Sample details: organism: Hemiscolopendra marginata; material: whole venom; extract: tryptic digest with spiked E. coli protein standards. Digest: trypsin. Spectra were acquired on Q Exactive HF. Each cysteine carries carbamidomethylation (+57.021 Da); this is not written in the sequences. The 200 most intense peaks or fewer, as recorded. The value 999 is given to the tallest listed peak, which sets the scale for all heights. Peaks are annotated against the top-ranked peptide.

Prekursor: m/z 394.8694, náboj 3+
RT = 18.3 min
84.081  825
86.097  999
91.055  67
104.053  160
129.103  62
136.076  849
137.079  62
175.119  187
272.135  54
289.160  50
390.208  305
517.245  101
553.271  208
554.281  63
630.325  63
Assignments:
| m/z | ion |
|---|---|
| 175.119 | y1 +R |
| 289.160 | y2 +N |
| 390.208 | y3 +T |
| 553.271 | y4 +Y |
| 517.245 | b5 |
| 630.325 | b6 +L |
| 272.135 | y2-17 |
| 84.081 | immonium K-17 |
| 86.097 | immonium L/I |
| 104.053 | immonium M |
| 136.076 | immonium Y |
| 137.079 | immonium Y M+1 |
Shortlist:
* KAEGMLYTNR | near certain, 99%
Mods: none
Elemental formula: C50H83N15O16S
Theoretical neutral mass: 1181.5863 Da
Error: +0.1 ppm
Cleavages seen: 5 of 9
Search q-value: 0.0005
Precursor neutral mass: 1181.586 Da
Residues whose order the peaks leave open: K1-M5